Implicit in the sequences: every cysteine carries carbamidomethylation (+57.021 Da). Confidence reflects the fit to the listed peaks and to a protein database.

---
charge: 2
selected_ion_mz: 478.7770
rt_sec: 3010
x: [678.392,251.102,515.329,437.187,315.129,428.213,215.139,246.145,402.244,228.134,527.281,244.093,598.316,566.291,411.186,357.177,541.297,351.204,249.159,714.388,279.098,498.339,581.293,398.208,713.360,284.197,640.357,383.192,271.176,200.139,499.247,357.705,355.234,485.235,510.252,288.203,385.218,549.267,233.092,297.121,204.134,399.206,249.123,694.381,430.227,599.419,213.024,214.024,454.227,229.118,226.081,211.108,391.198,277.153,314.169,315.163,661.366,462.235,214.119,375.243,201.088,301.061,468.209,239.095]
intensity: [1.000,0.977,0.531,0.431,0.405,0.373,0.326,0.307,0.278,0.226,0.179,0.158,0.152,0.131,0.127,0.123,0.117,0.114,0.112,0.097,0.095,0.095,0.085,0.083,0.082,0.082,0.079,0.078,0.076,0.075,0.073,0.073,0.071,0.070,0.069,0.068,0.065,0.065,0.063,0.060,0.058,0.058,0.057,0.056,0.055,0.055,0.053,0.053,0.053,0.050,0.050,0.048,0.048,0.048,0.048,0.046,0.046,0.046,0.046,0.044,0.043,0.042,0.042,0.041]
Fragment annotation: 246.145 = y2, 228.134 = b2, 357.177 = b3, 428.213 = b4, 541.297 = b5, 229.118 = y2-NH3, 211.108 = b2-NH3, 411.186 = b4-NH3, 694.381 = b7-NH3, 200.139 = a2
Proposed sequence: INEAIVAVQ (confident, 99%)
Modifications: none | Precursor mass error: +5.8 ppm | Share of listed intensity explained: 17% | Backbone bonds with an ion: 5 of 8 | From protein: RNA transcription, translation and transport factor protein (RTRAF, Q9Y224) | Organism: Homo sapiens | Order not shown by the fragments: I1-N2, V6-A7, V8-Q9

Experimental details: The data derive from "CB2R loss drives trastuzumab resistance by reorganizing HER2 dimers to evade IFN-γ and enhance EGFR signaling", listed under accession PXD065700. Species of origin: Homo sapiens. Proteins were proteolysed with trypsin. Acquisition: HCD on Q Exactive.